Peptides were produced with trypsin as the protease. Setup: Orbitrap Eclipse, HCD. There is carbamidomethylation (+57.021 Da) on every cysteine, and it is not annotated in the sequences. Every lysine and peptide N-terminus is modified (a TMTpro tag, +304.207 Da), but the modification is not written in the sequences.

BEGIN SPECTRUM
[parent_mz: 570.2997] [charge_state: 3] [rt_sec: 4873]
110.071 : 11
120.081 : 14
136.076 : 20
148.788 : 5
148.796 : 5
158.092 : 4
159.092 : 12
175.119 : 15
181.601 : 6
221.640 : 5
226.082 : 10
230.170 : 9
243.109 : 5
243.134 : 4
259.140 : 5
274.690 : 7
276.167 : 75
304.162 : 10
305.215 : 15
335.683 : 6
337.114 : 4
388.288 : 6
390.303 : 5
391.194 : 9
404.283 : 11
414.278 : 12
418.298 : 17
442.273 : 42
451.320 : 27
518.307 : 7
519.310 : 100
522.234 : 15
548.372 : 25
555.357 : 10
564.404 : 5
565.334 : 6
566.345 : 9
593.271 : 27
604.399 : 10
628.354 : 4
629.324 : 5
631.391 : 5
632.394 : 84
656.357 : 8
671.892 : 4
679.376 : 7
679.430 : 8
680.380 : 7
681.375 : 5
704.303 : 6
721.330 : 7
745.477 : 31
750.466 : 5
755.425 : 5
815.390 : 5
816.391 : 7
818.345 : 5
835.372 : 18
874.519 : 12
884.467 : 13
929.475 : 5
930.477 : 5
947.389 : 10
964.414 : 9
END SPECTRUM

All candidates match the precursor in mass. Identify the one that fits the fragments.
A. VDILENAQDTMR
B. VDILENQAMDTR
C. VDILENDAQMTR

B

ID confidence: 99%
Fragment annotation: y_1 (175.119); y_2 (276.167); y_3 (391.194); y_4 (522.234); y_5 (593.271); y_6 (721.330); y_7 (835.372); y_8 (964.414); b_1 (404.283); b_2 (519.310); b_3 (632.394); b_4 (745.477); b_5 (874.519); y_1-NH3 (158.092); y_2-NH3 (259.140); y_6-NH3 (704.303); y_7-NH3 (818.345); y_8-NH3 (947.389); a_3 (604.399); internal NQ (243.109); internal LE (243.134); intact tag (305.215)